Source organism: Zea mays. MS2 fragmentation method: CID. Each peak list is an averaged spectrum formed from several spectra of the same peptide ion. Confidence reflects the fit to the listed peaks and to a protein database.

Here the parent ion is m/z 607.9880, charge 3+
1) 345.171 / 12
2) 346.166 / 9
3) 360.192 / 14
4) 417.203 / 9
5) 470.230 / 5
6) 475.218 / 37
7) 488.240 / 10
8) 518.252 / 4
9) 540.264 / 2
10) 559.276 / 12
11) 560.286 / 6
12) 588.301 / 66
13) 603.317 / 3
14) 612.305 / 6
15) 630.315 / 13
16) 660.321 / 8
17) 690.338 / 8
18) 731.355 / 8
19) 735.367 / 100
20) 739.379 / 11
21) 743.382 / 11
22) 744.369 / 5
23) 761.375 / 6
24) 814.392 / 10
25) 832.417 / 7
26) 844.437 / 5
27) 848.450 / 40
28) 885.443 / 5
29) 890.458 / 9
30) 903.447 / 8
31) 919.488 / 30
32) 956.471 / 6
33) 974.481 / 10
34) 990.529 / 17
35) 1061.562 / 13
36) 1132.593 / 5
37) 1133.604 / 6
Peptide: GSVTPTFAAAALFIDNAR
Match confidence: 0.99
Mods: none
Formula: C82H128N22O25
Calculated mass: 1820.9421 Da
Matched intensity: 85%
Backbone bonds with an ion: 10 of 17
Order not fixed by the main ion series: G1-T4, P5-F7, N16-R18
Peaks accounted for: b4 at 345.171; int. PTF at 346.166; y3 at 360.192; int. PTFA at 417.203; y4 at 475.218; int. PTFAA at 488.240; int. PTFAAA at 559.276; int. PTFAAA 13C at 560.286; y5 at 588.301; b7 at 690.338; y6 at 735.367; y14^2+ at 739.379; b8 at 761.375; b9-H2O at 814.392; b9 at 832.417; y7 at 848.450; b10-H2O at 885.443; b10 at 903.447; y8 at 919.488; b11-H2O at 956.471; b11 at 974.481; y9 at 990.529; y10 at 1061.562; y11 at 1132.593; y11 13C at 1133.604